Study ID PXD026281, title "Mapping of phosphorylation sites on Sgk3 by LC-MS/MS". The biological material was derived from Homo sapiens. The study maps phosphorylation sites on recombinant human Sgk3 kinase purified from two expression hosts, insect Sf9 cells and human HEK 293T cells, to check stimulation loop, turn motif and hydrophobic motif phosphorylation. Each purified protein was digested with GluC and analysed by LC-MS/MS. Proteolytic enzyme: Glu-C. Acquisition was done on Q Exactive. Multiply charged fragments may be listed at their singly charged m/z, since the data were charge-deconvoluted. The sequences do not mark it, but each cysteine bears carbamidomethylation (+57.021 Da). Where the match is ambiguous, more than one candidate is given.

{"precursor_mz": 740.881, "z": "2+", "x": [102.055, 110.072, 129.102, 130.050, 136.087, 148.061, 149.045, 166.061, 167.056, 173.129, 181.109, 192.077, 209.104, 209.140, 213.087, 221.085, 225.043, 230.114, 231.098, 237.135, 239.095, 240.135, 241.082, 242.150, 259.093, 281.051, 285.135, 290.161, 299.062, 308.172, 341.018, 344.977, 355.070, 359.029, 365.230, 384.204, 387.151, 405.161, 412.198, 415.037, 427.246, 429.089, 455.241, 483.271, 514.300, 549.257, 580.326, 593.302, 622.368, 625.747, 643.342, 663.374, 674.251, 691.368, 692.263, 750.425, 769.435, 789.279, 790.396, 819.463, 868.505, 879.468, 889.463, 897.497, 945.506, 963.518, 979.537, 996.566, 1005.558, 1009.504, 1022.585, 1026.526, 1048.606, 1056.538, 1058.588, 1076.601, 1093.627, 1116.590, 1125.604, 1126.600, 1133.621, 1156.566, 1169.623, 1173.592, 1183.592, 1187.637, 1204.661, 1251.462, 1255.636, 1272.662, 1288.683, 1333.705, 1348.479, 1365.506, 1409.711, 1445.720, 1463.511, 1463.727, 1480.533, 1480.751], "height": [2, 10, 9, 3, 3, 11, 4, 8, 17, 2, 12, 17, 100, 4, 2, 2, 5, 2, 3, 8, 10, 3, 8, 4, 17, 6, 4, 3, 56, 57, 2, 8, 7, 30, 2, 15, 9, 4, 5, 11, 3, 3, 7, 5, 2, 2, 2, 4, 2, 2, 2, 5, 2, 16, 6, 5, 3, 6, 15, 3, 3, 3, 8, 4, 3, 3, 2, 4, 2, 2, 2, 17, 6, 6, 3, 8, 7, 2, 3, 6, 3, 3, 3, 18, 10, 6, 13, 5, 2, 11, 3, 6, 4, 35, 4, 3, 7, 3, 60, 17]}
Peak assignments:
* 102.055 = immonium E
* 110.072 = immonium H
* 130.050 = y1-H2O
* 148.061 = y1
* 181.109 = a2
* 209.104 = b2
* 209.140 = int. HV-CO
* 237.135 = int. HV
* 242.150 = int. LQ
* 259.093 = y2-H2O
* 285.135 = int. FH
* 290.161 = b3-H2O
* 308.172 = b3
* 365.230 = int. HVK
* 384.204 = int. HVF
* 387.151 = y3-H2O
* 405.161 = y3
* 427.246 = a4
* 455.241 = b4
* 483.271 = int. VFHV
* 663.374 = a6
* 691.368 = b6
* 790.396 = y7
* 819.463 = b7
* 889.463 = y8
* 945.506 = b9-H2O
* 963.518 = b9
* 1009.504 = y9-NH3
* 1026.526 = y9
* 1048.606 = a10
* 1058.588 = b10-H2O
* 1076.601 = b10
* 1156.566 = y10-NH3
* 1173.592 = y10
* 1187.637 = b11-NH3
* 1204.661 = b11
* 1255.636 = y11-NH3
* 1272.662 = y11
* 1333.705 = b12
* 1409.711 = y12
* 1480.751 = prec
Best candidate: AHVFHVKGSLQEE
Chance of being right: 99%
Molecular formula: C66H101N19O20 | Theoretical neutral mass: 1479.7470 Da | Protein match: Heat shock 70 kDa protein 6 (HSPA6, P17066) | Location: 546-558 | Precursor neutral mass: 1479.747 Da | Order not shown by the fragments: G8-S9